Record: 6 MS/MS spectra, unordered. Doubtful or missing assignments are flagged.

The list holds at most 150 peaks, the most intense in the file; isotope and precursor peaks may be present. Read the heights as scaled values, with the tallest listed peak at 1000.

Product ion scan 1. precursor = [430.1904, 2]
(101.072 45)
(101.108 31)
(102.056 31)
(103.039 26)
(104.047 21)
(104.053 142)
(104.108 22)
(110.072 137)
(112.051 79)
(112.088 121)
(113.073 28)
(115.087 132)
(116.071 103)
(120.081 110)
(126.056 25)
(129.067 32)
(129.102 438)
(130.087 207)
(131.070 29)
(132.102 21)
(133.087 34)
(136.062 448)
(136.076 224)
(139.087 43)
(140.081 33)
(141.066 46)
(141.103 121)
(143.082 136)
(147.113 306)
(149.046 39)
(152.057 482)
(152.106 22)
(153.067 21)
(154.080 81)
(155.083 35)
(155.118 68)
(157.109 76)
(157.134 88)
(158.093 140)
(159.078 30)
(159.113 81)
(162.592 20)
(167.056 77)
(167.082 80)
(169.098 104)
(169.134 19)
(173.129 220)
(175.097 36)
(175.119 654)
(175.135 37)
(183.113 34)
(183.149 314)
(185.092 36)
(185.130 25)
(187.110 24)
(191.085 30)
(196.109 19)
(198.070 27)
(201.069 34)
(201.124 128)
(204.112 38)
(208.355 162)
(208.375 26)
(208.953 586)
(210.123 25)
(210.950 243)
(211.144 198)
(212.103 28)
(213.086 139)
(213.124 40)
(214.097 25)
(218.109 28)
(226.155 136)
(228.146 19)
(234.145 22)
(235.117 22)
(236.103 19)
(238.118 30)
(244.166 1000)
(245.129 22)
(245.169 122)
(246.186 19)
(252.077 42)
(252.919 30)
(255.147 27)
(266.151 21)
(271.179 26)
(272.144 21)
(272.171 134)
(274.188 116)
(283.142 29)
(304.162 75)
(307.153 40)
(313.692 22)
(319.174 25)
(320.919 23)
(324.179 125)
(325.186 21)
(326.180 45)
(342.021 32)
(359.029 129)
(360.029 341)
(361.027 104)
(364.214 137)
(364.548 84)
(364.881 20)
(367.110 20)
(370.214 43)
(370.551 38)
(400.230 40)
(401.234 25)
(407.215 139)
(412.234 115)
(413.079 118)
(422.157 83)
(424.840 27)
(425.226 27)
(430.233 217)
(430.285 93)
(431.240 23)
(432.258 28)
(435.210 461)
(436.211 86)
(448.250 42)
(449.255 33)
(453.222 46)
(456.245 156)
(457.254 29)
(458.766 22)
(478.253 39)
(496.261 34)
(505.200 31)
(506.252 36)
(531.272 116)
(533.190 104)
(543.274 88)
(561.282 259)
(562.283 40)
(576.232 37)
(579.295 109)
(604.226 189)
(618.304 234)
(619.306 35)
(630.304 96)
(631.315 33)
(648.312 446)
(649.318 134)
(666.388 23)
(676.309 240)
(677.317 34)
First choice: LS[Phospho]MSSVR
How sure: 0.85
Alternative assignments: -
Peak assignments: 175.119 y1, 274.188 y2, 448.250 y4, 579.295 y5, 157.109 y1-H2O, 158.093 y1-NH3, 561.282 y5-H2O, 648.312 y6-H3PO4, 183.113 b2-H3PO4, 104.053 immonium M, 112.088 immonium R-NH3, 562.283 y5-H2O iso1, 649.318 y6-H3PO4 iso1

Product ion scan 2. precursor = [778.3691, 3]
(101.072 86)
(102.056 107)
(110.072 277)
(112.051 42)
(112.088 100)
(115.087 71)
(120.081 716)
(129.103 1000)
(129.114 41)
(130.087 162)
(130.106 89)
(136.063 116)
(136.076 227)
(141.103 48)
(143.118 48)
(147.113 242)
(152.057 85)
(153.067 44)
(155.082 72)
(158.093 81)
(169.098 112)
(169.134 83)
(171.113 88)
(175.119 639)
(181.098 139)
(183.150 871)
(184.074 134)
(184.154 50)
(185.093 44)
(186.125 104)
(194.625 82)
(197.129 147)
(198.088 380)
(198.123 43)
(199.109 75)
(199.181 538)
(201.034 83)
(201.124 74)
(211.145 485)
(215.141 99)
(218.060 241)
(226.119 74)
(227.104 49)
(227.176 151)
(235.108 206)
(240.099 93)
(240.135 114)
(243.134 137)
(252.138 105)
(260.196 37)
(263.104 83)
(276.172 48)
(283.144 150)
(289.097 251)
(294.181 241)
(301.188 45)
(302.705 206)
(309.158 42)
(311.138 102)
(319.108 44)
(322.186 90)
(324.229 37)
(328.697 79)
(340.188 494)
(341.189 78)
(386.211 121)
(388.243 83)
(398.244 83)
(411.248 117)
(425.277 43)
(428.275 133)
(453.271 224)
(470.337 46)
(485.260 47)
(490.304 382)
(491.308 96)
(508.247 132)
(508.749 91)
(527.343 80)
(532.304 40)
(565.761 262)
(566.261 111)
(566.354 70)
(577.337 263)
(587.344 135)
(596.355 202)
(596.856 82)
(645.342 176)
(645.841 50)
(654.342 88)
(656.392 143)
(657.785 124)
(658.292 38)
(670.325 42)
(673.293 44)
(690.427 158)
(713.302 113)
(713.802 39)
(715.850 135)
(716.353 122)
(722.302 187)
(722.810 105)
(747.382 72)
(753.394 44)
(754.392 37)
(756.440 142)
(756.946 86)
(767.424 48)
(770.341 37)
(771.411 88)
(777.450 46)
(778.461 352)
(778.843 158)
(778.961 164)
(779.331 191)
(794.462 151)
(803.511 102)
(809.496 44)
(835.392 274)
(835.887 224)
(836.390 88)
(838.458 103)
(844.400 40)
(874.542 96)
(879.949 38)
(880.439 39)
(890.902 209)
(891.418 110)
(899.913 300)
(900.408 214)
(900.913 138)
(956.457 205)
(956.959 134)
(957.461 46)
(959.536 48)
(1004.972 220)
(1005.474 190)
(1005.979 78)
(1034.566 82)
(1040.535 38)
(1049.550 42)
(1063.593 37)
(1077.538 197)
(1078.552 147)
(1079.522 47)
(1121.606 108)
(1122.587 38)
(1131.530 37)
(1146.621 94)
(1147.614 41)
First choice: LLPLELLES[Phospho]DDEDDEVPRR
How sure: 0.99
Alternative assignments: -
Peak assignments: 175.119 y1, 428.275 y3, 527.343 y4, 656.392 y5, 328.697 y5++, 771.411 y6, 386.211 y6++, 508.247 y8++, 565.761 y9++, 227.176 b2, 324.229 b3, 566.354 b5, 158.093 y1-NH3, 411.248 y3-NH3, 657.785 y11-H3PO4++, 722.302 y12-H3PO4++, 835.392 y14-H3PO4++, 899.913 y15-H3PO4++, 956.457 y16-H3PO4++, 1004.972 y17-H3PO4++, 199.181 a2, 340.188 internal PLE, 453.271 internal LPLE, 485.260 internal ELLE, 102.056 immonium E, 112.088 immonium R-NH3, 129.114 immonium R, 341.189 internal PLE iso1, 508.749 y8++ iso1, 566.261 y9++ iso1, 658.292 y11-H3PO4++ iso1, 722.810 y12-H3PO4++ iso1, 835.887 y14-H3PO4++ iso1, 836.390 y14-H3PO4++ iso2, 900.408 y15-H3PO4++ iso1, 900.913 y15-H3PO4++ iso2, 956.959 y16-H3PO4++ iso1, 957.461 y16-H3PO4++ iso2, 1005.474 y17-H3PO4++ iso1, 1005.979 y17-H3PO4++ iso2

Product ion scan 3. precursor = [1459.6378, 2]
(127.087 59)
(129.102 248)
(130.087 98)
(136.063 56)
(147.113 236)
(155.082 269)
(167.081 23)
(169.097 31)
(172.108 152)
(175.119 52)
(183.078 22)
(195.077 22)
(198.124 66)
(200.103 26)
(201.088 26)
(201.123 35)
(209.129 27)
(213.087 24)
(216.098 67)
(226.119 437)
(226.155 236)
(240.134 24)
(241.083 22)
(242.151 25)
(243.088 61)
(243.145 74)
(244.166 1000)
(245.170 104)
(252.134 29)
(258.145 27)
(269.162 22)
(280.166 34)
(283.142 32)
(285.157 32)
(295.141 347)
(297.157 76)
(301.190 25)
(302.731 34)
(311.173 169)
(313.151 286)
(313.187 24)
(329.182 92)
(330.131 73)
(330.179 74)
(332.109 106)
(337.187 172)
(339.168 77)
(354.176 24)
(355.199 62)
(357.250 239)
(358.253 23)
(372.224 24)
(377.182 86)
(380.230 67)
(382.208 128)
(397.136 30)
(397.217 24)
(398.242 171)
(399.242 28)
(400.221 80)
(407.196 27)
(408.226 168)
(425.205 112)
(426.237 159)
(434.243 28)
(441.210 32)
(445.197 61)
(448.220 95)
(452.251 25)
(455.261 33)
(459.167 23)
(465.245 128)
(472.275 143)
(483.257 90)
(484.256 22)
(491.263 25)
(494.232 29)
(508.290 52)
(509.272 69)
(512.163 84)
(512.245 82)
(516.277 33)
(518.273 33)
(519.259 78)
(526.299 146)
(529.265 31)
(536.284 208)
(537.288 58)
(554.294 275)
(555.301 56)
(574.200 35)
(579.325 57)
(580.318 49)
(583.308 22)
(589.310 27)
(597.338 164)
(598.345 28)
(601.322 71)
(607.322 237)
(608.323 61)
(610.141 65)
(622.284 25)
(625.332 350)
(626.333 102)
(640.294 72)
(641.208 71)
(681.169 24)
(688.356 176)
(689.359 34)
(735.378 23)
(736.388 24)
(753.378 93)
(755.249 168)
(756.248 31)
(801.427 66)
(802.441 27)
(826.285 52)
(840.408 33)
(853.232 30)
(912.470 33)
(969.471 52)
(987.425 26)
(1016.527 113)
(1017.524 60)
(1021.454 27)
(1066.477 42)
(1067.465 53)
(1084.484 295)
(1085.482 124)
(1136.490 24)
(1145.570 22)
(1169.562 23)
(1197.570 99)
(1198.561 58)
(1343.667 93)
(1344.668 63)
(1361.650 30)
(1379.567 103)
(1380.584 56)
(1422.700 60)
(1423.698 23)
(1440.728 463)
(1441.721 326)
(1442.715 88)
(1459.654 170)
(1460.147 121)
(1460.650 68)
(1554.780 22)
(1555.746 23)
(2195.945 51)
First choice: unidentified

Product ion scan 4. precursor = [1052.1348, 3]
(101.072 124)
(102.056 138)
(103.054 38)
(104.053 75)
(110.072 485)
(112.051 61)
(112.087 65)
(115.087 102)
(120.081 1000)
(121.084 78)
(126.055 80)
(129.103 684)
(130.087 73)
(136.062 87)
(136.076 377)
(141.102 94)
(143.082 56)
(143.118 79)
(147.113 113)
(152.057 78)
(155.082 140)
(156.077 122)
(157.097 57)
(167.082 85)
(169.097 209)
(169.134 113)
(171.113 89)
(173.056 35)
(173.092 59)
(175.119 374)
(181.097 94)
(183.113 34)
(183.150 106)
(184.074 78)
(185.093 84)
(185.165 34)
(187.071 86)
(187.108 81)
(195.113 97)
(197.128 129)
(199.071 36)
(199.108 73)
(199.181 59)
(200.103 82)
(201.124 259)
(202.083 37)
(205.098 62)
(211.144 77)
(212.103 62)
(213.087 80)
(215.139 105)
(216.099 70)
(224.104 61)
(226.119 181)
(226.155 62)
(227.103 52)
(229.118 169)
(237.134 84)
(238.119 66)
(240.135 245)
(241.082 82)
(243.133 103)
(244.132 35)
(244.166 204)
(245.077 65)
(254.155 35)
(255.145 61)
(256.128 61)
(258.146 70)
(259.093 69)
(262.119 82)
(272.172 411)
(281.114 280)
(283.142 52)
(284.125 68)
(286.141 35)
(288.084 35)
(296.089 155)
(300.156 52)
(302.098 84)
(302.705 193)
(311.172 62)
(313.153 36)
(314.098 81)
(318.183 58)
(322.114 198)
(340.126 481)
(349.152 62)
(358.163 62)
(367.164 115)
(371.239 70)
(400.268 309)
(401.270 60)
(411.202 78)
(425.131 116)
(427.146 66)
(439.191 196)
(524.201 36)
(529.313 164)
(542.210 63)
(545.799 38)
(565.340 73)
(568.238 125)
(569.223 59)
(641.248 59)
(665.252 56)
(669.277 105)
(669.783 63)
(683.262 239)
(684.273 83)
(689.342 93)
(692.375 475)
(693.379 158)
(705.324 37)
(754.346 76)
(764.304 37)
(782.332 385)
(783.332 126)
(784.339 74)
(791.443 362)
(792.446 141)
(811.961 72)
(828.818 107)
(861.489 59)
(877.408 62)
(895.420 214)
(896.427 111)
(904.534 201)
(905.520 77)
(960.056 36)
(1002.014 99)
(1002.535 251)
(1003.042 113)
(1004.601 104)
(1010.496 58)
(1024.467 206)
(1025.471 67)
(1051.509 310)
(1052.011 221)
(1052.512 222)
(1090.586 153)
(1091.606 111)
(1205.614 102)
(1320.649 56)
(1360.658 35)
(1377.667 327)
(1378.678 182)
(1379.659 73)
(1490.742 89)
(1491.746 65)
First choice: SDHVEDVLEES[Phospho]DVEIGDDGEIVYEKPR with an M+1 precursor
How sure: 0.99
Alternative assignments: -
Peak assignments: 175.119 y1, 272.172 y2, 400.268 y3, 529.313 y4, 692.375 y5, 791.443 y6, 904.534 y7, 1090.586 y9, 545.799 y9++, 1205.614 y10, 1320.649 y11, 1377.667 y12, 689.342 y12++, 1490.742 y13, 340.126 b3, 439.191 b4, 568.238 b5, 683.262 b6, 782.332 b7, 895.420 b8, 1024.467 b9, 255.145 y2-NH3, 1360.658 y12-NH3, 322.114 b3-H2O, 665.252 b6-H2O, 877.408 b8-H2O, 669.277 b12-H3PO4++, 411.202 a4, 754.346 a7, 286.141 internal IGD, 288.084 internal GDD, 300.156 internal EIG, 302.098 internal DGE, 102.056 immonium E, 110.072 immonium H, 112.087 immonium R-NH3, 136.076 immonium Y, 401.270 y3 iso1, 669.783 b12-H3PO4++ iso1, 684.273 b6 iso1, 693.379 y5 iso1, 783.332 b7 iso1, 784.339 b7 iso2, 792.446 y6 iso1, 896.427 b8 iso1, 1025.471 b9 iso1, 1091.606 y9 iso1, 1378.678 y12 iso1, 1379.659 y12 iso2, 1491.746 y13 iso1

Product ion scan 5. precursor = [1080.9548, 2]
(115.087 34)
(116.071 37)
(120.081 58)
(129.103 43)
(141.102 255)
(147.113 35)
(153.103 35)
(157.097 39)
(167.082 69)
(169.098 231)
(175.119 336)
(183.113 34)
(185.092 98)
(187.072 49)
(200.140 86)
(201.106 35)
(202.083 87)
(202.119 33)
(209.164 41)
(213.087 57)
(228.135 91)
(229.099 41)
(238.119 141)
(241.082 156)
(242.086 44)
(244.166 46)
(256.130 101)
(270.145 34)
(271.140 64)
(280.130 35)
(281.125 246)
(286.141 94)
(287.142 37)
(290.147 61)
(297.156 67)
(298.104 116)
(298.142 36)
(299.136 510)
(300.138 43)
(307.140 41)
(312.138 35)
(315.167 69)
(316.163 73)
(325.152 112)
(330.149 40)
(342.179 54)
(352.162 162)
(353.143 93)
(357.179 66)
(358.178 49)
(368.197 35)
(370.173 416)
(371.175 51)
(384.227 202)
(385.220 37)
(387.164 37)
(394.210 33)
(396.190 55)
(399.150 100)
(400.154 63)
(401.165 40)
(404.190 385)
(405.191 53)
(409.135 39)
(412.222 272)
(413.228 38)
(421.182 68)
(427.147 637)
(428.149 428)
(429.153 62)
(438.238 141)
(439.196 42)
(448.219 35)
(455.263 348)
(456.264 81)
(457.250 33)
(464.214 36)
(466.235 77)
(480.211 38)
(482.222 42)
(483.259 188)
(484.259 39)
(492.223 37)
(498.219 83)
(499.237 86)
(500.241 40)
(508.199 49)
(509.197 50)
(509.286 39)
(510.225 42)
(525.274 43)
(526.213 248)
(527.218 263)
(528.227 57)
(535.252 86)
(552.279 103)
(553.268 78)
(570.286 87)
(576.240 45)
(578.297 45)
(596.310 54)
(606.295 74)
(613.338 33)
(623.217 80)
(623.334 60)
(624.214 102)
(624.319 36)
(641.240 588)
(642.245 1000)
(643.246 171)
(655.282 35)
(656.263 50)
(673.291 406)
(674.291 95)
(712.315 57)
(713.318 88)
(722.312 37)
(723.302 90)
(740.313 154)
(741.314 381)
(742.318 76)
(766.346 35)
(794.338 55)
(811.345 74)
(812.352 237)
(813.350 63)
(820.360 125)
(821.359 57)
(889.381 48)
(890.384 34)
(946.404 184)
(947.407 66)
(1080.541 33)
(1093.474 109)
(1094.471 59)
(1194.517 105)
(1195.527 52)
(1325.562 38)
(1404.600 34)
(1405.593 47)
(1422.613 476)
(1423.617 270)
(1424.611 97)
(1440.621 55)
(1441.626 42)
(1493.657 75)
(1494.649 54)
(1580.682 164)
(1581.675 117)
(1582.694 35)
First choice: APSNISAPMTFGS[Phospho]FPGDNDR
How sure: 0.95
Alternative assignments: -
Peak assignments: 175.119 y1, 290.147 y2, 404.190 y3, 576.240 y5, 673.291 y6, 820.360 y7, 169.098 b2, 256.130 b3, 370.173 b4, 483.259 b5, 570.286 b6, 387.164 y3-NH3, 655.282 y6-H2O, 656.263 y6-NH3, 889.381 y8-H3PO4, 946.404 y9-H3PO4, 1093.474 y10-H3PO4, 1194.517 y11-H3PO4, 1325.562 y12-H3PO4, 1422.613 y13-H3PO4, 1493.657 y14-H3PO4, 1580.682 y15-H3PO4, 238.119 b3-H2O, 352.162 b4-H2O, 353.143 b4-NH3, 466.235 b5-NH3, 552.279 b6-H2O, 553.268 b6-NH3, 141.102 a2, 228.135 a3, 342.179 a4, 455.263 a5, 281.125 internal PSN-H2O, 297.156 internal SNI-H2O, 299.136 internal PSN, 300.138 internal APM, 312.138 internal PMT-H2O, 315.167 internal SNI, 330.149 internal PMT, 412.222 internal PSNI, 120.081 immonium F, 371.175 b4 iso1, 405.191 y3 iso1, 413.228 internal PSNI iso1, 456.264 a5 iso1, 484.259 b5 iso1, 674.291 y6 iso1, 821.359 y7 iso1, 890.384 y8-H3PO4 iso1, 947.407 y9-H3PO4 iso1, 1094.471 y10-H3PO4 iso1, 1195.527 y11-H3PO4 iso1, 1423.617 y13-H3PO4 iso1, 1424.611 y13-H3PO4 iso2, 1494.649 y14-H3PO4 iso1, 1581.675 y15-H3PO4 iso1, 1582.694 y15-H3PO4 iso2

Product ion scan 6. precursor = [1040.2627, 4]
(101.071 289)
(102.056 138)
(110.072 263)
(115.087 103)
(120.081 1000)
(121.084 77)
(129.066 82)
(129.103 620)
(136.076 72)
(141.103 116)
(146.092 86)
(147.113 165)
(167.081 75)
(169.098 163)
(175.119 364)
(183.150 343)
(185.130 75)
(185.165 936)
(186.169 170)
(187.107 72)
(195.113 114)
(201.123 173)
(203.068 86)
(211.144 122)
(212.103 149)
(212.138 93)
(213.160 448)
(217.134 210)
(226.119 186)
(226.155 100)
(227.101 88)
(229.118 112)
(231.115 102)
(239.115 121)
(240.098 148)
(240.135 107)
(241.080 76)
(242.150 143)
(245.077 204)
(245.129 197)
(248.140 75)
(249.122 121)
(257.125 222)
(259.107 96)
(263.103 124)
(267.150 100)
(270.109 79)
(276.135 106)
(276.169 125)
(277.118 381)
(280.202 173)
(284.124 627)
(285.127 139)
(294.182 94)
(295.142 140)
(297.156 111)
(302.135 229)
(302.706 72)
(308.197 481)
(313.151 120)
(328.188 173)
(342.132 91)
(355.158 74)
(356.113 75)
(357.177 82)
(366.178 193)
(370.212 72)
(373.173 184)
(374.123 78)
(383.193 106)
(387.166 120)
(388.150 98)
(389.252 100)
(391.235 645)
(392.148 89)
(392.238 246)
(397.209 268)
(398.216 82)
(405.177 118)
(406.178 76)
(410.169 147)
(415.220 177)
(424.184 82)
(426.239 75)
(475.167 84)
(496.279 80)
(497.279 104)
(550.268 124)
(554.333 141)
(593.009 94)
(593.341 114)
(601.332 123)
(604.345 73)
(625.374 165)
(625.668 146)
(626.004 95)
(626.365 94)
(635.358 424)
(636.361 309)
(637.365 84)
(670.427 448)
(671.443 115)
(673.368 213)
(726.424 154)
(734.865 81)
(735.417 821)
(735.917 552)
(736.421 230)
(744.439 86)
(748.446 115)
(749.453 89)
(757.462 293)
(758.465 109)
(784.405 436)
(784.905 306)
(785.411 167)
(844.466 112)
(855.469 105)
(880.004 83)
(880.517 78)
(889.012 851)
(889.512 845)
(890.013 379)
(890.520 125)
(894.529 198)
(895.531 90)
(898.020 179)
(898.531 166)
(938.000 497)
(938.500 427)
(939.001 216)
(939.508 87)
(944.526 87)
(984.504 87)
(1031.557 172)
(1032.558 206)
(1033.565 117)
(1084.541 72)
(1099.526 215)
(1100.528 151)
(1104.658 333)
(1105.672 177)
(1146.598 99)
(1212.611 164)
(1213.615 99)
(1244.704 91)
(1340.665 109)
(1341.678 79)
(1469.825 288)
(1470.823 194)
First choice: KPNTLATEEDLQQFEFFDEPPIPQAS[Phospho]PIHSPALLTR with an M+1 precursor
How sure: 0.98
Alternative assignments: -
Peak assignments: 175.119 y1, 276.169 y2, 389.252 y3, 670.427 y6, 757.462 y7, 894.529 y8, 1104.658 y10, 784.405 y14++, 938.000 y17++, 625.668 y17+++, 226.155 b2, 554.333 b5, 625.374 b6, 726.424 b7, 855.469 b8, 984.504 b9, 1099.526 b10, 550.268 b10++, 1212.611 b11, 1340.665 b12, 734.865 b13++, 1244.704 y12-H3PO4, 1469.825 y14-H3PO4, 735.417 y14-H3PO4++, 889.012 y17-H3PO4++, 284.124 internal ATE-H2O, 295.142 internal PNT-H2O, 297.156 internal PQA, 302.135 internal ATE, 308.197 internal PPI, 313.151 internal PNT, 342.132 internal DEP, 356.113 internal EED-H2O, 357.177 internal DLQ, 370.212 internal LQQ, 374.123 internal EED, 387.166 internal QFE-H2O, 392.148 internal FDE, 405.177 internal QFE, 406.178 internal FEF-H2O, 410.169 internal FFD, 415.220 internal LATE, 424.184 internal FEF, 426.239 internal PNTL, 475.167 internal TEED, 497.279 internal PNTLA, 604.345 internal PPIPQA, 101.071 immonium Q, 102.056 immonium E, 110.072 immonium H, 120.081 immonium F, 121.084 immonium F iso1, 285.127 internal ATE-H2O iso1, 626.004 y17+++ iso1, 735.917 y14-H3PO4++ iso1, 736.421 y14-H3PO4++ iso2, 758.465 y7 iso1, 784.905 y14++ iso1, 785.411 y14++ iso2, 889.512 y17-H3PO4++ iso1, 890.013 y17-H3PO4++ iso2, 890.520 y17-H3PO4++ iso3, 895.531 y8 iso1, 938.500 y17++ iso1, 939.001 y17++ iso2, 939.508 y17++ iso3, 1100.528 b10 iso1, 1105.672 y10 iso1, 1213.615 b11 iso1, 1341.678 b12 iso1, 1470.823 y14-H3PO4 iso1

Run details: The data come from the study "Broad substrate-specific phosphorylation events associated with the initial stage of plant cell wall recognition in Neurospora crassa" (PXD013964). The biological source of the sample is Neurospora crassa. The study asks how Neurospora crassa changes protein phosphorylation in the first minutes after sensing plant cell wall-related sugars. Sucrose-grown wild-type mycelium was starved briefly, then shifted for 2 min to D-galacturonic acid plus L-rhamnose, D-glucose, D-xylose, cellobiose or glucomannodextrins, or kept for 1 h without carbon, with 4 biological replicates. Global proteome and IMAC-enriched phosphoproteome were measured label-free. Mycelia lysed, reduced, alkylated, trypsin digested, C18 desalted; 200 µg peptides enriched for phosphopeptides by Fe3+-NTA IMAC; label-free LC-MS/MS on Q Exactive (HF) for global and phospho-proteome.